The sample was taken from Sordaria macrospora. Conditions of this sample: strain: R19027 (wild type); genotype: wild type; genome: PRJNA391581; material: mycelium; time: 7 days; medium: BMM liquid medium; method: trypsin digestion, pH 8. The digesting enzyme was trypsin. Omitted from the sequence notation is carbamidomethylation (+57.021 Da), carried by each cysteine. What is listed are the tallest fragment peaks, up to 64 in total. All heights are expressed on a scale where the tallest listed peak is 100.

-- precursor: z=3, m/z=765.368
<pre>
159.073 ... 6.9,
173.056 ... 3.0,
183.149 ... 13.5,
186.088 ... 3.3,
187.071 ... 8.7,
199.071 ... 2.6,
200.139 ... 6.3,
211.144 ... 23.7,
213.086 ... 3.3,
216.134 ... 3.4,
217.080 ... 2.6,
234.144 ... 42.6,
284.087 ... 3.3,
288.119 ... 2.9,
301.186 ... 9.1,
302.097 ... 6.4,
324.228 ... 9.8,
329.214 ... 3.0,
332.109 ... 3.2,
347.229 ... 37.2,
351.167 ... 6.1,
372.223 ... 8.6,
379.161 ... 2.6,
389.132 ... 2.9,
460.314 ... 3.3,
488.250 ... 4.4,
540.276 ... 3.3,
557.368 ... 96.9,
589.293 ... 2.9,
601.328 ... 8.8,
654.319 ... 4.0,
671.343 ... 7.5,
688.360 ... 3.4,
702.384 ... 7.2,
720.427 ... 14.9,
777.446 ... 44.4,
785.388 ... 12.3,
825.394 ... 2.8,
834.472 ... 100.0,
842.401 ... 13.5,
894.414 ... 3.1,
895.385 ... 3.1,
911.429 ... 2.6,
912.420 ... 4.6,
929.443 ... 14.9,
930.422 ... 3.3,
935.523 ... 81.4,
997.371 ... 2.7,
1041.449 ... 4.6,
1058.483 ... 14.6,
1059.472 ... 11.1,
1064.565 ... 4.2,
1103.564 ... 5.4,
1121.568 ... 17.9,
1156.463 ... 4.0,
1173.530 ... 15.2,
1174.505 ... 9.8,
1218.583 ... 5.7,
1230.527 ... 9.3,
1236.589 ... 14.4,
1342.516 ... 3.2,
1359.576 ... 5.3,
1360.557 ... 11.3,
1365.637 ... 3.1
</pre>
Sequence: KATAGQNNGSEDGETGGYPIISK
Estimated probability: 0.99
Modified residues: none
Formula: C95H152N28O38
Monoisotopic mass: 2293.0822 Da
Bonds covered: 18 of 22
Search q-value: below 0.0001
Protein match: choline-phosphate cytidylyltransferase (SMACR_06307, A0A8S8ZWH1)
Position in protein: 138-160
Organism: Sordaria macrospora
Precursor neutral mass: 2293.082 Da
Interpreted peaks: 173.056 DG internal, 183.149 PI-28 internal, 186.088 GQ internal, 187.071 GE internal, 199.071 SE-18 internal, 200.139 b2, 211.144 PI internal, 216.134 y2-18, 217.080 SE internal, 234.144 y2, 284.087 EDG-18 internal, 288.119 GET internal, 301.186 b3, 302.097 EDG internal, 324.228 PII internal, 329.214 y3-18, 332.109 SED internal, 347.229 y3, 372.223 b4, 379.161 TGGY internal, 389.132 GSED internal, 460.314 y4, 540.276 b6-17, 557.368 y5, 654.319 b7-17, 671.343 b7, 720.427 y6, 777.446 y7, 785.388 b8, 825.394 b9-17, 834.472 y8, 842.401 b9, 911.429 b10-18, 912.420 b10-17, 929.443 b10, 935.523 y9, 1041.449 b11-17, 1058.483 b11, 1064.565 y10, 1103.564 y11-18, 1121.568 y11, 1173.530 b12, 1218.583 y12-18, 1230.527 b13, 1236.589 y12, 1359.576 b14, 1365.637 y13